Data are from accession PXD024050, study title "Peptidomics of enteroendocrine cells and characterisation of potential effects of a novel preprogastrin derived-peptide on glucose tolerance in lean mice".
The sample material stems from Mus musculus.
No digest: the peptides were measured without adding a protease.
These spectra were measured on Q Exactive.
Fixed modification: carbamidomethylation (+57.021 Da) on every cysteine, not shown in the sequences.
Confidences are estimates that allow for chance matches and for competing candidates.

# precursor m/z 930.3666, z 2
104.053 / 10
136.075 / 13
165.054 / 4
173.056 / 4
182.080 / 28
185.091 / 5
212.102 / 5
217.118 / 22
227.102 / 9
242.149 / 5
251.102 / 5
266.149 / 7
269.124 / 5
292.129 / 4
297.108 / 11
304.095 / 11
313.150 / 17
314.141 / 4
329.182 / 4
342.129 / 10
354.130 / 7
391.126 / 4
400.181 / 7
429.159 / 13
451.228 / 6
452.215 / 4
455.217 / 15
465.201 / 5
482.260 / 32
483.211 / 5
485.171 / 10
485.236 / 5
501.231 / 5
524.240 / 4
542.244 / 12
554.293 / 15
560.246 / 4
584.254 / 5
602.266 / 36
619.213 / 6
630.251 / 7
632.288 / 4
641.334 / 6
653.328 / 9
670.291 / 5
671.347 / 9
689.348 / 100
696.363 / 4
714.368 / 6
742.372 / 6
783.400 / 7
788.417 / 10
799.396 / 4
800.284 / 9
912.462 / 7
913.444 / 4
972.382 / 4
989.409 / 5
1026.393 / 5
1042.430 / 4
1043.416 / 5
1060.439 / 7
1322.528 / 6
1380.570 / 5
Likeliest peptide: QYGPNSGGGNGAGGGGSMGDY - 90%
Modifications: none
Monoisotopic mass: 1858.7177 Da
Precursor mass error: +0.5 ppm
Share of listed intensity explained: 26%
Backbone bonds with an ion: 8 of 20
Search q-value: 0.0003
Source protein: Alpha-actinin-4 (Actn4, P57780)
Location: 12-32
Taxon: Mus musculus
Precursor neutral mass: 1858.719 Da
Residues whose order the peaks leave open: Q1-Y2, G3-N5, S6-G11, G13-S17
Assigned peaks:
* 182.080 = y1+
* 297.108 = y2+
* 354.130 = y3+
* 485.171 = y4+
* 800.284 = y9+
* 292.129 = b2+
* 560.246 = b5+
* 989.409 = b11+
* 1060.439 = b12+
* 542.244 = b5-H2O+
* 630.251 = b6-NH3+
* 972.382 = b11-NH3+
* 1042.430 = b12-H2O+
* 1043.416 = b12-NH3+
* 269.124 = GPN internal
* 304.095 = MGD internal
* 391.126 = SMGD internal
* 104.053 = Imm-M
* 136.075 = Imm-Y